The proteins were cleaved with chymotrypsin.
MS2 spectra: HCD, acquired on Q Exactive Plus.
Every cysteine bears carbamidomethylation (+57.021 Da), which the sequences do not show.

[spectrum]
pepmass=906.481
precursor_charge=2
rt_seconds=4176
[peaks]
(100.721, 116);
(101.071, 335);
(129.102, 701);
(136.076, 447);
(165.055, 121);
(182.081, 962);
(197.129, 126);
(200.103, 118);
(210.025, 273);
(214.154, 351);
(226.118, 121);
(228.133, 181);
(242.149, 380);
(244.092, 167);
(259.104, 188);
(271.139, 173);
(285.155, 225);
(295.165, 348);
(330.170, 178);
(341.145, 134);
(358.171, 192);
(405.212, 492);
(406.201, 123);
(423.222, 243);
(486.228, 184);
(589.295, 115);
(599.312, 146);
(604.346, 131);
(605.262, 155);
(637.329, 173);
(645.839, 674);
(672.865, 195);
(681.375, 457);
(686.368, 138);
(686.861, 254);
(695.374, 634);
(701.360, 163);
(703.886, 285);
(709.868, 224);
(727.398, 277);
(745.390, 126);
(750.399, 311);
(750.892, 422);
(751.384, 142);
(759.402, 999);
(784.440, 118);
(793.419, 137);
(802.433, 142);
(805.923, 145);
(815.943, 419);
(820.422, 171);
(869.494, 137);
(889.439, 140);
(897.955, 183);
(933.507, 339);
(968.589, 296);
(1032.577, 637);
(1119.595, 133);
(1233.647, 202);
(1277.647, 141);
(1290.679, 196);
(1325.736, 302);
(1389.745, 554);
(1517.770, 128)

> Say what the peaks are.
imm. Q 101.071, imm. Y 136.076, y1 182.081, QI-CO internal 214.154, VQ internal 228.133, QI internal 242.149, SNG internal 259.104, NGV internal 271.139, GVQ internal 285.155, y2 295.165, VSNG internal 358.171, y3-H2O 405.212, y3-NH3 406.201, y3 423.222, b5 604.346, b12-NH3++ 637.329, b12++ 645.839, b13-H2O++ 686.368, b13-NH3++ 686.861, b13++ 695.374, b14-H2O++ 750.399, b14-NH3++ 750.892, b14++ 759.402, b15++ 815.943, b7 820.422, b8 933.507, b9 1032.577, b11 1233.647, b12 1290.679, b13-CH4SO 1325.736, b13 1389.745

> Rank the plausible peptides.
1. KSKIM[Oxidation]SELVSNGVQIY - 0.99

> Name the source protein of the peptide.
Septin-11 (SEPTIN11, Q9NVA2), residues 197 to 212.

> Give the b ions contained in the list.
b5, b7, b8, b9, b11, b12, b13, b14 and b15.

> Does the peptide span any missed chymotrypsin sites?
1 missed: after L8.